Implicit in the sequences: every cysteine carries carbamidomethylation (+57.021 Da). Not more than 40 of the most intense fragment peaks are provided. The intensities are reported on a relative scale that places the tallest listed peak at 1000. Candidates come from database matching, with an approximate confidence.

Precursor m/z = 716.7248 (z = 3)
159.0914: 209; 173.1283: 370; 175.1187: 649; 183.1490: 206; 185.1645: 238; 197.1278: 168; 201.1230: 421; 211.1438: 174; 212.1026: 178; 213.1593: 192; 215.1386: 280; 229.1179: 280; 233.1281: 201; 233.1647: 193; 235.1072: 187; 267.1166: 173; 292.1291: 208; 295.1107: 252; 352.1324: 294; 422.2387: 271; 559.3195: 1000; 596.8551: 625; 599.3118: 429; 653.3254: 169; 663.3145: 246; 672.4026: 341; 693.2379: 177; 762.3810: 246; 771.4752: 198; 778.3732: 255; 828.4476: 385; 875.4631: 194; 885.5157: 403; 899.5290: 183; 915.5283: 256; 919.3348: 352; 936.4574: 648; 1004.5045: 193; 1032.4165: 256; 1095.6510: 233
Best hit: SLYQMGIYPPINVLPSLSR (confidence 90%)
Elemental formula: C99H158N24O27S | Calculated monoisotopic mass: 2147.1449 Da | Mass error: +3.6 ppm | Explained intensity: 38% | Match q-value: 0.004 | Measured neutral mass: 2147.153 Da
Labelled peaks: 173.1283 a2; 175.1187 y1; 201.1230 b2; 422.2387 internal PPIN; 559.3195 y5; 596.8551 y11 2+; 672.4026 y6; 771.4752 y7; 885.5157 y8; 1095.6510 y10

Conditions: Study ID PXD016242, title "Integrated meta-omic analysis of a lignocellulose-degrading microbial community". The sample: organism: SEM1b microbial consortium (Ruminiclostridium thermocellum, Coprothermobacter proteolyticus, Methanothermobacter thermautotrophicus and others); material: cells from culture; medium: spruce cellulose medium; time: 18 h. Proteins were cut into peptides with trypsin. MS instrument: Q Exactive | fragmentation: HCD.